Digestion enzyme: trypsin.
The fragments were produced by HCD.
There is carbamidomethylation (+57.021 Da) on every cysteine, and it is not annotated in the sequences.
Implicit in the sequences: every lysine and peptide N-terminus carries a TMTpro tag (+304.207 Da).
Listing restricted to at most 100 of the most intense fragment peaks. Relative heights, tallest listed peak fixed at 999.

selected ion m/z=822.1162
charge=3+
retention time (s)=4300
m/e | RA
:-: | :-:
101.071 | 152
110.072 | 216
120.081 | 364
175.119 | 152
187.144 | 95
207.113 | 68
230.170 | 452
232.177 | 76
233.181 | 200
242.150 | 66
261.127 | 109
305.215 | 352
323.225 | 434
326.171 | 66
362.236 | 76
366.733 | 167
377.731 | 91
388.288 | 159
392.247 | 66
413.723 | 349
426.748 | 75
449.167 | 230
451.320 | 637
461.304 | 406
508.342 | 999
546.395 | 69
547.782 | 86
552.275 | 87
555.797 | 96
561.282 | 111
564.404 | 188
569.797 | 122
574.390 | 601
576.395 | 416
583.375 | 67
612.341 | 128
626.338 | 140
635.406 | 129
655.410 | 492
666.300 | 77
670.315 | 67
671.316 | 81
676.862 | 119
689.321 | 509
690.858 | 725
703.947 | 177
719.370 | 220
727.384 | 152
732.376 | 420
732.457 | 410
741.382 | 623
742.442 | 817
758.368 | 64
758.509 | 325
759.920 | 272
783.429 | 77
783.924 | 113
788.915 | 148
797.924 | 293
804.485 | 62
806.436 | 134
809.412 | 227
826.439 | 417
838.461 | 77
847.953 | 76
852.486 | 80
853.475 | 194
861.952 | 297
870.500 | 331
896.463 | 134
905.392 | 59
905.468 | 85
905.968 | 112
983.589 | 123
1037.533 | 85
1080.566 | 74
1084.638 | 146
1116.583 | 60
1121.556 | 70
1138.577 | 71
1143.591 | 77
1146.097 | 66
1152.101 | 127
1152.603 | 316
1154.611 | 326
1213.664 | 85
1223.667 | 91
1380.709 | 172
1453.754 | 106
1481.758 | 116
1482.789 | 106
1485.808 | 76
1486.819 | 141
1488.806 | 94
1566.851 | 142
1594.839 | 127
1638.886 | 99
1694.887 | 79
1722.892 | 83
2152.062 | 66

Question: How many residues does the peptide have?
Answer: Residues: 16.

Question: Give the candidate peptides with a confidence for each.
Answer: SYRDPNTIETLQSFGK (near certain, 99%)

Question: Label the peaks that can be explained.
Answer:
ion	m/z
immonium Q	101.071
immonium F	120.081
int. LQ	242.150
tag ion	305.215
b1	392.247
b4++	413.723
y5-H2O++	426.748
y1	451.320
y2	508.342
b7-NH3++	561.282
b7++	569.797
b8++	626.338
y3	655.410
b9++	690.858
b10-H2O++	732.376
b10++	741.382
y4	742.442
b11-H2O++	788.915
b11++	797.924
b4-NH3	809.412
b4	826.439
y5-H2O	852.486
y5-NH3	853.475
b12++	861.952
y5	870.500
b13-H2O++	896.463
b13++	905.468
b13++ isotope	905.968
y6	983.589
b6	1037.533
y7	1084.638
b7-NH3	1121.556
b7	1138.577
b9	1380.709
a10	1453.754
b10	1481.758
a11	1566.851
b11	1594.839
b12	1722.892

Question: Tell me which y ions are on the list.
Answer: y1, y2, y3, y4, y5, y6 and y7.

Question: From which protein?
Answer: Presequence protease, mitochondrial (PITRM1, Q5JRX3, Homo sapiens), residues 922 to 937.